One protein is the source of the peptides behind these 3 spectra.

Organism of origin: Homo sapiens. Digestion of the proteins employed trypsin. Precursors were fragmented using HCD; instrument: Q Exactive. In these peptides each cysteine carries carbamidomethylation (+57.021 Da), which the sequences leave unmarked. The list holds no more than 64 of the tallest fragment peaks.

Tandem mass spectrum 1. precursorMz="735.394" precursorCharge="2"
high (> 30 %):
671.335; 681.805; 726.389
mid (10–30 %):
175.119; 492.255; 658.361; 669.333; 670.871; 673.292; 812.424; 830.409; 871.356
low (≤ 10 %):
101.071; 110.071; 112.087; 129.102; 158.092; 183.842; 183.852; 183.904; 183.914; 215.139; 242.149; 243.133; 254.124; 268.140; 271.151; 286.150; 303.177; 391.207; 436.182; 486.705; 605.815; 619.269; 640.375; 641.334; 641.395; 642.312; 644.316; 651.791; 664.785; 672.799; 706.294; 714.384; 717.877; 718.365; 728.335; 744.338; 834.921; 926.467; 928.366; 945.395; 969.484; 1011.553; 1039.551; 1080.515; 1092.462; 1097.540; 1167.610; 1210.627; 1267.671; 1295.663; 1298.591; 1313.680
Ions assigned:
| m/z | ion |
|---|---|
| 175.119 | y1 +R |
| 303.177 | y2 +Q |
| 658.361 | y5 +NLQ |
| 830.409 | y7 +GD |
| 670.871 | y11^2 |
| 243.133 | b2 +EL |
| 640.375 | b5 +LQR |
| 812.424 | b7 +GD |
| 926.467 | b8 +N |
| 1039.551 | b9 +L |
| 1167.610 | b10 +Q |
| 1295.663 | b11 +Q |
| 158.092 | y1-17 |
| 286.150 | y2-17 |
| 641.334 | y5-17 |
| 969.484 | y8-17 |
| 1097.540 | y9-17 |
| 1210.627 | y10-17 |
| 605.815 | y10-17^2 |
| 215.139 | a2 |
| 1011.553 | a9 |
| 1267.671 | a11 |
| 726.389 | p-18^2 |
| 101.071 | imm. Q |
| 112.087 | imm. R-17 |
Match: ELLQRGDNLQQR
Match probability: 0.99
Also possible: -

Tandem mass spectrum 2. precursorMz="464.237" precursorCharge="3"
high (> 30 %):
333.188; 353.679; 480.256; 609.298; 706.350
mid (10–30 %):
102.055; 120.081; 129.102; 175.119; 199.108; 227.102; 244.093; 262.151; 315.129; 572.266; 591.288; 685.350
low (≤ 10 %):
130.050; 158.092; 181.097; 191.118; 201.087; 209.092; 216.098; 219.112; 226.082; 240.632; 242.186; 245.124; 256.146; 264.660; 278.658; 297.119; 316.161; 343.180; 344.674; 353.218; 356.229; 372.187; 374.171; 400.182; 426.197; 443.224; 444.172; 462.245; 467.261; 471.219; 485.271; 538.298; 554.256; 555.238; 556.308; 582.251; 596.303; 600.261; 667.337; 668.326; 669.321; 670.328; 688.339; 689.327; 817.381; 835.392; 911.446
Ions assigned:
| m/z | ion |
|---|---|
| 175.119 | y1 +R |
| 262.151 | y2 +S |
| 333.188 | y3 +A |
| 480.256 | y4 +F |
| 240.632 | y4^2 |
| 609.298 | y5 +E |
| 706.350 | y6 +P |
| 353.679 | y6^2 |
| 835.392 | y7 +E |
| 242.186 | b2 +IK |
| 356.229 | b3 +N |
| 485.271 | b4 +E |
| 556.308 | b5 +A |
| 278.658 | b5^2 |
| 685.350 | b6 +E |
| 343.180 | b6^2 |
| 911.446 | b8 +PE |
| 158.092 | y1-17 |
| 245.124 | y2-17 |
| 316.161 | y3-17 |
| 462.245 | y4-18 |
| 591.288 | y5-18 |
| 688.339 | y6-18 |
| 689.327 | y6-17 |
| 344.674 | y6-18^2 |
| 817.381 | y7-18 |
| 467.261 | b4-18 |
| 538.298 | b5-18 |
| 667.337 | b6-18 |
| 668.326 | b6-17 |
| 191.118 | int FA-28 |
| 199.108 | int EP-28 |
| 201.087 | int EA |
| 209.092 | int EP-18 |
| 216.098 | int NE-28 |
| 219.112 | int FA |
| 226.082 | int NE-18 |
| 227.102 | int EP |
| 244.093 | int NE |
| 297.119 | int NEA-18 |
| 315.129 | int NEA |
| 372.187 | int KNE |
| 374.171 | int PEF |
| 443.224 | int KNEA |
| 444.172 | int NEAE |
| 102.055 | imm. E |
| 120.081 | imm. F |
Match: IKNEAEPEFASR
Match probability: 0.98
Also possible: -

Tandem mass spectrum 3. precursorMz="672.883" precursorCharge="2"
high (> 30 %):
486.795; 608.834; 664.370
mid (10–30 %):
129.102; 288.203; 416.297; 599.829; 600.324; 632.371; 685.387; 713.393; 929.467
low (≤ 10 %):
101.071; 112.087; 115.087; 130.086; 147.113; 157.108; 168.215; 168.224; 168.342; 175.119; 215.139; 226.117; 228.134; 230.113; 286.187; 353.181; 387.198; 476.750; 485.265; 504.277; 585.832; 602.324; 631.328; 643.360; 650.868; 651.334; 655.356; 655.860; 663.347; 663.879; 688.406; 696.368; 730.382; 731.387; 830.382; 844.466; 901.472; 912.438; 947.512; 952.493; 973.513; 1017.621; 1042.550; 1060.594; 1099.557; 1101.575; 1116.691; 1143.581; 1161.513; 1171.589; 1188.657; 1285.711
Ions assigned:
| m/z | ion |
|---|---|
| 147.113 | y1 +K |
| 416.297 | y3 +IR |
| 632.371 | y5 +SE |
| 947.512 | y8 +TVD |
| 1060.594 | y9 +I |
| 1188.657 | y10 +Q |
| 713.393 | b6 |
| 929.467 | b8 +SE |
| 1042.550 | b9 +I |
| 599.829 | b10^2 +R |
| 129.102 | y1-18 |
| 130.086 | y1-17 |
| 286.187 | y2-17 |
| 585.832 | y10-18^2 |
| 696.368 | b6-17 |
| 912.438 | b8-17 |
| 901.472 | a8 |
| 663.879 | p-18^2 |
| 664.370 | p-17^2 |
| 101.071 | imm. Q |
| 112.087 | imm. R-17 |
Match: RQITVDSEIRK
Match probability: 0.99
Also possible: -

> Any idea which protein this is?
Dystrophin (DMD, P11532).